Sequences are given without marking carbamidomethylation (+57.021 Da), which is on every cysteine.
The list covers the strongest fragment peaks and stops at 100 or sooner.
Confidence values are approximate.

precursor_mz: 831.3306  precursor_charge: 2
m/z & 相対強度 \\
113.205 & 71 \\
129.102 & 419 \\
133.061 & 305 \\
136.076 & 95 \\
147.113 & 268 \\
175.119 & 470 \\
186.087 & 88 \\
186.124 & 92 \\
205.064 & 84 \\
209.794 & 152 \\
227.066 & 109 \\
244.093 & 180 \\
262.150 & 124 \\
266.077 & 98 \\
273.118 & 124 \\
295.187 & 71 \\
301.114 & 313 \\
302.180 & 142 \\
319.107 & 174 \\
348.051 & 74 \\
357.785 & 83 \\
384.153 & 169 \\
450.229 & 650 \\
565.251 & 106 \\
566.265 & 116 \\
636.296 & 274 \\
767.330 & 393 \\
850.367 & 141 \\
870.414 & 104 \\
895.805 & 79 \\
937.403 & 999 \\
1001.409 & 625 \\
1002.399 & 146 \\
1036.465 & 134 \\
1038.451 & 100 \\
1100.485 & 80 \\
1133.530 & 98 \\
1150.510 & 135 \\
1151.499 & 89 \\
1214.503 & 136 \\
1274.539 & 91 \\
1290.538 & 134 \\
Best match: DQGM(ox)NVSM(ox)MADSTSR
Confidence: 98%
Not ruled out: none found
PTMs: oxidation on M4 and oxidation on M8
Theoretical neutral mass: 1660.6491 Da
Mass error: -1.5 ppm
Share of listed intensity explained: 66%
Bond coverage: 11 of 14
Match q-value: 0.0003
Stretches of unproven order: D1-Q2, S7-M8, S12-T13
Assigned peaks:
mz,ion
175.119,y1+
186.087,int. QG
205.064,int. GM(ox)
227.066,b2-NH3+
244.093,b2+
262.150,y2+
273.118,a3+
301.114,b3+
319.107,int. GM(ox)N
384.153,b4-CH4SO+
450.229,y4+
565.251,y5+
636.296,y6+
767.330,y7+
850.367,y8-CH4SO+
937.403,y9-CH4SO+
1001.409,y9+
1036.465,y10-CH4SO+
1100.485,y10+
1150.510,y11-CH4SO+
1214.503,y11+

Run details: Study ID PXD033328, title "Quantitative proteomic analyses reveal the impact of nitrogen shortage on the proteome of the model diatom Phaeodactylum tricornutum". Taxonomy: Phaeodactylum tricornutum. Conditions of this sample: strain: Pt1 CCMP2561; material: cells; time: 7 days. Enzyme: trypsin. Tandem mass spectra were obtained on Q Exactive HF by means of HCD fragmentation.